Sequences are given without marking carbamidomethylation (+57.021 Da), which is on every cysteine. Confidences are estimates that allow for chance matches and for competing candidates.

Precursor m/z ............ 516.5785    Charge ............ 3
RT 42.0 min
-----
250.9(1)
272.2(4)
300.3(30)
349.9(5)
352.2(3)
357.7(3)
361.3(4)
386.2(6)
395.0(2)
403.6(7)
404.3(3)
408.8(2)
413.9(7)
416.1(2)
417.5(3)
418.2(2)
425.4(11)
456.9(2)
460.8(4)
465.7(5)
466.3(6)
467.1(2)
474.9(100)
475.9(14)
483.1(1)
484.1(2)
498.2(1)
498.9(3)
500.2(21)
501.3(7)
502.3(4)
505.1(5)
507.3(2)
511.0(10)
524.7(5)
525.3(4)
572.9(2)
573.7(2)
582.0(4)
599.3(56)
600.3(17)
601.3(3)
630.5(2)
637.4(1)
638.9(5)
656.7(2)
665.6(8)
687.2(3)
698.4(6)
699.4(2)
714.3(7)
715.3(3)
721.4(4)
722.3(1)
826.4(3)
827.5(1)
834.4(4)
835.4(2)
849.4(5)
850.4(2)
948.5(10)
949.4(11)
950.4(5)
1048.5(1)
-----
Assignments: 272.2: y2, 386.2: y3, 500.2: y4, 599.3: y5, 300.3: y5 2+, 714.3: y6, 357.7: y6 2+, 827.5: y7, 721.4: b6, 361.3: b6 2+, 834.4: b7, 949.4: b8, 474.9: b8 2+, 1048.5: b9, 524.7: b9 2+, 638.9: b11 2+, 511.0: precursor-H2O 3+, 600.3: y5 M+1, 715.3: y6 M+1, 722.3: b6 M+1, 835.4: b7 M+1, 950.4: b8 M+1
Possible peptides:
#1 AFYHDSLDVNNPR	99%
Modified residues: none | Molecular formula: C68H98N20O22 | Calculated mass: 1546.7165 Da | Share of listed intensity explained: 64% | Bond coverage: 6 of 12 | Protein match: Citrate synthase (gltA, P0ABH7) | Position in protein: 144-156 | Organism: Escherichia coli | Termini: one end was not made by the enzyme | Order not fixed by the main ion series: A1-S6, P12-R13

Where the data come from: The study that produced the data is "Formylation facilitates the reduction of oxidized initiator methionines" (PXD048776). The sample was sourced from Escherichia coli. Recorded for this sample: method: C18 nanoLC, Orbitrap Fusion Lumos, positive mode, DDA CID. The sample was digested using trypsin. Fragmentation used: CID. Fragment masses are of low resolution, good to about 0.5 m/z.